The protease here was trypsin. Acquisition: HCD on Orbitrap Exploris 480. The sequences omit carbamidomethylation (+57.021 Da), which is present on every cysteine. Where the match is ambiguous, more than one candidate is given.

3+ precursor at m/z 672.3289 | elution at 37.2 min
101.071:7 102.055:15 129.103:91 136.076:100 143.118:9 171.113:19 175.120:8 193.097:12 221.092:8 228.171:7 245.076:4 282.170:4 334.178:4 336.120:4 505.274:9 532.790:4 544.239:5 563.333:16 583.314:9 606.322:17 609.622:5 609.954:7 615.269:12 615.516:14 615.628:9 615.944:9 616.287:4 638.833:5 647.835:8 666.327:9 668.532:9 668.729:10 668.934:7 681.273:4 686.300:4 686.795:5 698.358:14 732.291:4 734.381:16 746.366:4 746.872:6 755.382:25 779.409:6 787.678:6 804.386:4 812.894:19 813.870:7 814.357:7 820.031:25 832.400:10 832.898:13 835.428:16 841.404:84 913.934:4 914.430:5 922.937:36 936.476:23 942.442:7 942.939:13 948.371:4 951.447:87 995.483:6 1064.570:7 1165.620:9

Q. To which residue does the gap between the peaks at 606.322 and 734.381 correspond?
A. Difference 128.059, in line with glutamine (Q) (residue mass 128.059).

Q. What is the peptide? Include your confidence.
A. LGYGDNTETKTTQTTQTR (very high)

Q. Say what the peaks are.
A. 101.071 -> imm(Q); 102.055 -> imm(E); 136.076 -> imm(Y); 143.118 -> a2; 171.113 -> b2; 175.120 -> y1; 193.097 -> internal GY-CO; 221.092 -> internal GY; 334.178 -> b3; 336.120 -> internal YGD; 505.274 -> y4; 532.790 -> y9++; 583.314 -> y10++; 606.322 -> y5; 615.628 -> y16+++; 638.833 -> y11-H2O++; 647.835 -> y11++; 666.327 -> p-H2O+++; 698.358 -> y12++; 734.381 -> y6; 746.872 -> y13-NH3++; 755.382 -> y13++; 804.386 -> y14-NH3++; 812.894 -> y14++; 832.400 -> y15-H2O++; 832.898 -> y15-NH3++; 835.428 -> y7; 841.404 -> y15++; 913.934 -> y16-H2O++; 914.430 -> y16-NH3++; 922.937 -> y16++; 936.476 -> y8; 942.442 -> y17-H2O++; 942.939 -> y17-NH3++; 951.447 -> y17++; 1064.570 -> y9; 1165.620 -> y10